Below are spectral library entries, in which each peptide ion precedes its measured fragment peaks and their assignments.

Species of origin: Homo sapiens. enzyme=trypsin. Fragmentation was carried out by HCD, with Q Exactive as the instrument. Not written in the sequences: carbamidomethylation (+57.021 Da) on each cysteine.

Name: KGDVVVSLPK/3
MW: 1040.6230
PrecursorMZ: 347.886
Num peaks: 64
73.08 61
74.06 46 y1++
84.05 85
84.08 396 immonium K-NH3
86.09 25
86.10 714 immonium L/I
88.04 32 immonium D
101.07 40
101.11 54 a1
102.06 56
110.07 87
120.08 283
127.09 38
129.10 289 y1-H2O
130.09 67 y1-NH3
136.08 97
147.11 231 y1
157.13 87
173.13 74 int(SL-CO)
175.12 146
183.15 56
185.13 31
186.62 74
187.11 29
187.15 27
191.12 87
199.18 29
201.13 38 int(SL)
212.24 30
212.29 30
219.11 97
226.16 143 y2-H2O
232.66 97
233.17 28
244.17 999 y2
251.11 33
251.16 31
255.15 72
255.68 64
272.12 26
272.18 41 y5++
282.19 26
283.14 85 b3-H2O
288.21 34
301.15 123 b3
355.21 36
357.26 62 y3
367.25 185
369.23 111
371.20 31 int(GDVV)
372.23 134 a4
382.21 62 b4-H2O
400.22 483 b4
401.22 108
444.29 284 y4
471.30 133 a5
499.29 255 b5
510.35 124
530.31 27
539.31 45
541.35 34
543.36 194 y5
579.36 40
667.37 35
Probability correct: 99%

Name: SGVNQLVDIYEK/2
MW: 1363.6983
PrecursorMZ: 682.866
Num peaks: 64
101.07 242 immonium Q
102.06 220 immonium E
110.07 660
120.08 999
127.09 167
129.10 711 y1-H2O
130.09 308 y1-NH3
136.08 418 immonium Y
147.11 628 y1
159.09 191
165.10 166
166.06 377
171.11 180
175.12 378
181.06 160
183.15 217
199.11 216
201.13 190
207.12 231
217.14 183
235.12 865
262.09 310
276.14 389
405.18 268
428.26 341
439.22 361 y3
469.21 172 b5-NH3
486.27 193
487.24 167
490.30 239
541.33 181
544.31 192
552.30 251 y4
623.34 198
654.36 187
665.34 183
667.34 353 y5
673.36 246
679.35 224
733.83 258
734.32 201
736.41 224
766.41 569 y6
767.40 222
790.36 181
803.43 170
832.44 797
832.78 800
833.12 592
833.46 271
836.41 212
838.88 228
846.44 395
863.46 171
879.48 475 y7
880.48 165
916.99 164
917.49 201
926.46 226
962.46 166
990.51 180 y8-NH3
1007.53 165
1104.54 173
1121.60 304 y9
Probability correct: 99%